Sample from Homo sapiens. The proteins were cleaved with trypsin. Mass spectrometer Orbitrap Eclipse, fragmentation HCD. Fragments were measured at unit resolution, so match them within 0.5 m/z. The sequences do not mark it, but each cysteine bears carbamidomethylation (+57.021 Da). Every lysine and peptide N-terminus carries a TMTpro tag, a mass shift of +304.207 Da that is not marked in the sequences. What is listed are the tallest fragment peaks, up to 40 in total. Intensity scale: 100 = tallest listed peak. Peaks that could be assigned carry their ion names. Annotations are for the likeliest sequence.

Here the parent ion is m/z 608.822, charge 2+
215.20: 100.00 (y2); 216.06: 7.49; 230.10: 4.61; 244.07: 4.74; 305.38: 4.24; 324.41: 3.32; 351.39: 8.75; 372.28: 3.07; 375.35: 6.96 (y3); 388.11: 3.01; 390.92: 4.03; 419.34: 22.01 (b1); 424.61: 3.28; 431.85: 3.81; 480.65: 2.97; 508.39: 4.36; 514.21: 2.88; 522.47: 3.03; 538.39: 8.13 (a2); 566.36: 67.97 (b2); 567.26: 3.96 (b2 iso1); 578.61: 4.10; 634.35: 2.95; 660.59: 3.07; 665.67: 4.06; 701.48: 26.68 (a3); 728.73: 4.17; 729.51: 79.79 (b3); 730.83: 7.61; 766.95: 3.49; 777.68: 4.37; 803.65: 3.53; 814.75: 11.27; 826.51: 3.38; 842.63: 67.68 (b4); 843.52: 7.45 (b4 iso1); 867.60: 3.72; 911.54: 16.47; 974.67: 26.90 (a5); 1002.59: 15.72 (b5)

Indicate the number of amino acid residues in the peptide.
It contains 7 residues.

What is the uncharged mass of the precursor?
The value is 1215.629 Da, the product of (m/z − 1.00728) and 2.

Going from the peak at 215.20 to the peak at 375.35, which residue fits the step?
Difference 160.15, in line with cysteine (C) with carbamidomethylation (residue mass 160.03).

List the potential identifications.
* NFYLCPV [good, 95%]

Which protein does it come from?
Double-stranded RNA-specific adenosine deaminase (ADAR, P55265), residues 1220 to 1226.

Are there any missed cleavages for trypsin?
Missed cleavages: none.